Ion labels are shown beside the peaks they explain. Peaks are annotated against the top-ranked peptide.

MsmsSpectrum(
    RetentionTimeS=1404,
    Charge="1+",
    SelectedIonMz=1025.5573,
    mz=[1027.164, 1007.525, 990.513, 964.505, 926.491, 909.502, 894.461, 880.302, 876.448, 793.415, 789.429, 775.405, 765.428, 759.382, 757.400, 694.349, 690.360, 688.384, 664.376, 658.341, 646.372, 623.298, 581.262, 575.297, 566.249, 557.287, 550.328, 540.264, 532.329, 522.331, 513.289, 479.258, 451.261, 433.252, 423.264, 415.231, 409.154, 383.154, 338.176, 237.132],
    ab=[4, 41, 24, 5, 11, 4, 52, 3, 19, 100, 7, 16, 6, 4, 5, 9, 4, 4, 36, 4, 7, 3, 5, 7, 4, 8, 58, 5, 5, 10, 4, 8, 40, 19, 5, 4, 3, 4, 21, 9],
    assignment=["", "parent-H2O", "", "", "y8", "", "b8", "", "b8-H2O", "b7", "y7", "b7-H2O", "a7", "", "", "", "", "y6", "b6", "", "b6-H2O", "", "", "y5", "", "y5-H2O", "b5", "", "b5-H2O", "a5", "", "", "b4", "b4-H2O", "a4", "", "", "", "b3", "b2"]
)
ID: VHTIVNETL (confident)
Modifications: none
Error: -5.2 ppm
Share of listed intensity explained: 82%
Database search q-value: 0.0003
Protein: A-kinase anchor protein 11 (AKAP11, Q9UKA4)
Position in protein: 880-888
Organism: Homo sapiens
Observed mass: 1024.550 Da
Residues whose order the peaks leave open: none

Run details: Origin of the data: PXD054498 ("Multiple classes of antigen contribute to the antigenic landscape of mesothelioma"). Organism: Homo sapiens. The sample: material: pleural effusion cells; clinical group: epithelioid malignant pleural mesothelioma; extract: HLA class I peptides (W6/32 immunoprecipitation). No protease step here; the peptides were measured undigested. Instrument for these spectra: Bruker Daltonics timsTOF series.